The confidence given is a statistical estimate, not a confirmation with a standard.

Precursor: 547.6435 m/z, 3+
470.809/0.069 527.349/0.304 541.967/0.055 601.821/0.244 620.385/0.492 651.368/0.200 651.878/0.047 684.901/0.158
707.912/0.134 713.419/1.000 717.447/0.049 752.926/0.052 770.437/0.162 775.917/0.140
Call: TNGEADITKPLLGRR
Conf.: 90%
Theoretical neutral mass: 1639.9006 Da
Precursor mass error: +4.9 ppm
Bonds covered: 6 of 14
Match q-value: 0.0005
Measured neutral mass: 1639.909 Da
Residues the ladder does not order: A5-D6, T8-R15
Assigned peaks: 470.809 y(8) 2+; 527.349 y(9) 2+; 541.967 prec-NH3 3+; 620.385 y(11) 2+; 684.901 y(12) 2+; 713.419 y(13) 2+; 770.437 y(14) 2+

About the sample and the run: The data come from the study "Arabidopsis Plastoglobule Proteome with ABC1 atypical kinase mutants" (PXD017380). Taxon: Arabidopsis thaliana. Recorded for this sample: strain: Col-0; time: 2.5 weeks growth; medium: soil, 16 hour photoperiod. Proteins were subjected to digestion with trypsin. The mass spectrometer was Q Exactive.